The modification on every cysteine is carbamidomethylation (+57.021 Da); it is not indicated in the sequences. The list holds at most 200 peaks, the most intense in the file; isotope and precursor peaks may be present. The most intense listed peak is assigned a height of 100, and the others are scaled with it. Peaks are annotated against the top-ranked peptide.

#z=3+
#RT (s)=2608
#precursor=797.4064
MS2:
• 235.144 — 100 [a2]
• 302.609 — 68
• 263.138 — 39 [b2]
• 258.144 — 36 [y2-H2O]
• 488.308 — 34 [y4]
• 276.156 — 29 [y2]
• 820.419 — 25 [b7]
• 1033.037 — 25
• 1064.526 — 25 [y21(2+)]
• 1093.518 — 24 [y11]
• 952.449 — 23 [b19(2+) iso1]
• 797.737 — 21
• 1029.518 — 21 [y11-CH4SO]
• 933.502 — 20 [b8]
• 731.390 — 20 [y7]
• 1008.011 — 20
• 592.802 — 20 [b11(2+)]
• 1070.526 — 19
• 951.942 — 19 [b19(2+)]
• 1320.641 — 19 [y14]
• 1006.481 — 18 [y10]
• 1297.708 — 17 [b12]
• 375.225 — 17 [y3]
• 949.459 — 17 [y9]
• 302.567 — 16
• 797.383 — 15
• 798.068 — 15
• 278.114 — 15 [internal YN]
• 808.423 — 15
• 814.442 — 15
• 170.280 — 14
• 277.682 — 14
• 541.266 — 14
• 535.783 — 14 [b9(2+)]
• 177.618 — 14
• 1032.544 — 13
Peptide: VYNSDKLIHGGLSGAM(ox)AGDLVEK
Certainty: high, 99%
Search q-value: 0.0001
Protein match: Plasma membrane ATPase (ASPBRDRAFT_131155, A0A1L9UCL1)
Organism: Aspergillus brasiliensis
Measured neutral mass: 2389.197 Da
Residues whose order the peaks leave open: V1-Y2, N3-L7, A15-M16, A17-D19, E22-K23

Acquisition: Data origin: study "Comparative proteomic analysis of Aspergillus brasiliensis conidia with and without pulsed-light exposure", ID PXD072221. The sample was taken from Aspergillus brasiliensis CBS 101740. Experimental condition: strain: CBS 101740; material: conidia; treatment: untreated control; dose: 0 J/cm2. Digestion: trypsin. Instrument | Q Exactive HF.